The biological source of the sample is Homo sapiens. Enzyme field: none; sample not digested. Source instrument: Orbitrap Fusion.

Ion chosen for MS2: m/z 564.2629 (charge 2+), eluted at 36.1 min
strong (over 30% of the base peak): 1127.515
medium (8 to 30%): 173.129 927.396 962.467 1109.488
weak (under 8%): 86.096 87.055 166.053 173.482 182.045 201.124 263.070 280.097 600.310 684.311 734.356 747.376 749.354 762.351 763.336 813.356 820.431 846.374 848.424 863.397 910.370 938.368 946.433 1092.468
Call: SLNERFTNM[Oxidation] (prob. 0.99)
PTMs: oxidation on M9; Theoretical neutral mass: 1126.5077 Da; Mass error: +3.1 ppm; Intensity explained: 89%; Cleavages seen: 7 of 8; From protein: Chromatin target of PRMT1 protein (CHTOP, Q9Y3Y2); Residues: 18-26; Organism: Homo sapiens; Measured neutral mass: 1126.511 Da
Peak annotations:
| m/z | ion |
|---|---|
| 86.10 | imm L/I |
| 87.06 | imm N |
| 166.05 | y1+ |
| 173.13 | a2+ |
| 201.12 | b2+ |
| 263.07 | y2-NH3+ |
| 280.10 | y2+ |
| 600.31 | b5+ |
| 684.31 | y5+ |
| 747.38 | b6+ |
| 749.35 | y6-CH4SO+ |
| 813.36 | y6+ |
| 820.43 | a7+ |
| 848.42 | b7+ |
| 863.40 | y7-CH4SO+ |
| 910.37 | y7-NH3+ |
| 927.40 | y7+ |
| 962.47 | b8+ |
| 1127.52 | prec+ |